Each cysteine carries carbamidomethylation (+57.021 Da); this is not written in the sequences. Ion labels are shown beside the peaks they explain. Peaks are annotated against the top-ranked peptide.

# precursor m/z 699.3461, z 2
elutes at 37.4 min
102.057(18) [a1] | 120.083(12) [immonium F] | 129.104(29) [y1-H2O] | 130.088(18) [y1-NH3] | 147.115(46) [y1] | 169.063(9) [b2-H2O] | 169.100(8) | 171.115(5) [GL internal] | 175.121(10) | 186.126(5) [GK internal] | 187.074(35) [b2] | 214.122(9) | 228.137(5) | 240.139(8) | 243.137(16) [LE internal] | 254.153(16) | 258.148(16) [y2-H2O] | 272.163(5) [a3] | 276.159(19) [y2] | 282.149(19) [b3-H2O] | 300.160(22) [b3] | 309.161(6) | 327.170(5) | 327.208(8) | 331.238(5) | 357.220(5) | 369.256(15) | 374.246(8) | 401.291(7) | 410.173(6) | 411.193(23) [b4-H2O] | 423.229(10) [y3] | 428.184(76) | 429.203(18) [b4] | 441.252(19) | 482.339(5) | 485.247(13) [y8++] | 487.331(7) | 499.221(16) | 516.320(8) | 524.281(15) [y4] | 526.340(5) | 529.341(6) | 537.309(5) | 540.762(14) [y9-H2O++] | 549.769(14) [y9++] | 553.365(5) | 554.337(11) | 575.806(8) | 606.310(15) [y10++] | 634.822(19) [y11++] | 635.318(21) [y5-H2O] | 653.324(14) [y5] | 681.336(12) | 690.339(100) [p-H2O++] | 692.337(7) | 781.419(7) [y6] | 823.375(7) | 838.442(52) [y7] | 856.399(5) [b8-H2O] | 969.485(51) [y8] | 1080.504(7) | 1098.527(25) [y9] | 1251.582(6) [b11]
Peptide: EGLEMGKETFEK (0.99)
Molecular formula: C60H96N14O22S
Monoisotopic mass: 1396.6544 Da
Precursor mass error: +16.6 ppm
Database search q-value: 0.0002
Protein: Penicillin-binding protein (CKN69_01585, A0A7Z8D0D1)
Location: 492-503
Species: Carnobacterium divergens
Observed mass: 1396.678 Da
Order not shown by the fragments: none

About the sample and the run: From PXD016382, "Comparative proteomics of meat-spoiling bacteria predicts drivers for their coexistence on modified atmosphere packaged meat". The proteins had been digested by trypsin. Instrument: Q Exactive HF-X (fragmentation by HCD).